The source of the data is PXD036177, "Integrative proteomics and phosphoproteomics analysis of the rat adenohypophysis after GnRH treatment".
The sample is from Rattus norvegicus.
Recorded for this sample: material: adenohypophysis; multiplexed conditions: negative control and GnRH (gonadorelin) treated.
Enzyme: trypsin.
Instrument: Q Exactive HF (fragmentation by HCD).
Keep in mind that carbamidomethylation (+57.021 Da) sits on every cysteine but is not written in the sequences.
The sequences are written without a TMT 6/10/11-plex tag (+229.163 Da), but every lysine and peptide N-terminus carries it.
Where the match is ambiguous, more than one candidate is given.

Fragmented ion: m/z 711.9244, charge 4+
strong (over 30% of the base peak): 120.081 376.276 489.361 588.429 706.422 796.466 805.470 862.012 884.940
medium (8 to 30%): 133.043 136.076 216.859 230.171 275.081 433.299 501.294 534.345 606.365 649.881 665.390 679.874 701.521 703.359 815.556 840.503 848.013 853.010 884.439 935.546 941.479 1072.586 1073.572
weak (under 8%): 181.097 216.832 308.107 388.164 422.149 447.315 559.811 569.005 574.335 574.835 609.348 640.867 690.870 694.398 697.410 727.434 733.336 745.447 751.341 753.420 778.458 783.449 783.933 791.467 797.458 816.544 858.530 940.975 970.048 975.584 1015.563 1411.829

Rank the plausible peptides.
NEGNKPLSLPTIFCNIVLK [high]

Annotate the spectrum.
120.081: imm(F), 133.043: imm(C(cam)), 230.171: intact tag, 275.081: int. CN, 308.107: int. FC, 376.276: y1, 388.164: int. CNI, 422.149: int. FCN, 489.361: y2, 501.294: b5^2, 588.429: y3, 606.365: b7^2, 640.867: b8-18^2, 649.881: b8^2, 697.410: b9-18^2, 701.521: y4, 706.422: b9^2, 733.336: int. PTIFCN, 796.466: b11-18^2, 805.470: b11^2, 815.556: y5, 853.010: b12-18^2, 862.012: b12^2, 935.546: b13^2, 975.584: y6, 1015.563: b14^2, 1072.586: b15^2, 1411.829: b9

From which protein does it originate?
1-phosphatidylinositol 4,5-bisphosphate phosphodiesterase beta-4 (Plcb4, Q9QW07), residues 803 to 821 (not unique: other genes encoding it, 1).

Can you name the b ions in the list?
b5, b7, b8, b9, b11, b12, b13, b14 and b15.

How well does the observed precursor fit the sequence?
Theory gives m/z 711.9211; the error is then +4.7 ppm.

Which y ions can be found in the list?
y1, y2, y3, y4, y5 and y6.